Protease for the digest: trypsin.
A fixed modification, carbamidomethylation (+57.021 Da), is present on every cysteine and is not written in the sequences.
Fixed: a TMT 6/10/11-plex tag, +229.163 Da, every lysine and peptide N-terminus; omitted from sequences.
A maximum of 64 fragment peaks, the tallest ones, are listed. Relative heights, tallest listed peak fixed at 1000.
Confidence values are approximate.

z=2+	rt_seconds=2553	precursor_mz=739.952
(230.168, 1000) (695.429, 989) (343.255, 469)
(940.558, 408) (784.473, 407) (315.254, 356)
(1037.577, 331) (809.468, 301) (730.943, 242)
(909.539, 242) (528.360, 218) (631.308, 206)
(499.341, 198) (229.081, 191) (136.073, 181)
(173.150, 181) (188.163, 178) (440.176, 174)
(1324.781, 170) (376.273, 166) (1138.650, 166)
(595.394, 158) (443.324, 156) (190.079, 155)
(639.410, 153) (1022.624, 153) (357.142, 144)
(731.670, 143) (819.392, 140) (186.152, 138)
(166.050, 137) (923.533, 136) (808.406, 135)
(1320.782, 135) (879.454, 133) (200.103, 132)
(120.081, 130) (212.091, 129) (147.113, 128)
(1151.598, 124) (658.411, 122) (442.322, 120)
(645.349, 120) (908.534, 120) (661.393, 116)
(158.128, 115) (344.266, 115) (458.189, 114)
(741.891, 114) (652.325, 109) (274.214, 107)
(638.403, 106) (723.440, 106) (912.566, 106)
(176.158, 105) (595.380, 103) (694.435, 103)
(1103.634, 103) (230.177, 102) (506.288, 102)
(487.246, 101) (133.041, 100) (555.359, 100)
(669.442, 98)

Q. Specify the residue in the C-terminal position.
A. It is lysine (K).

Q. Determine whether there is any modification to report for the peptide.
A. The answer is no.

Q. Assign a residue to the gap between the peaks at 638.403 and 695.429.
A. The distance between the peaks is 57.026, which fits the residue mass of glycine (G), 57.021.

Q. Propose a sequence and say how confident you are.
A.
#1 LVGGLDGVYK 99%

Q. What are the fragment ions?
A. y1 at 376.273 | y3 at 638.403 | y4 at 695.429 | y6 at 923.533 | y8 at 1037.577 | b1 at 343.255 | b2 at 442.322 | b3 at 499.341 | b5 at 669.442 | b6 at 784.473 | b8 at 940.558 | b9 at 1103.634 | a1 at 315.254 | a8 at 912.566 | p-H2O^2 at 730.943 | imm Y at 136.073 | whole tag at 230.168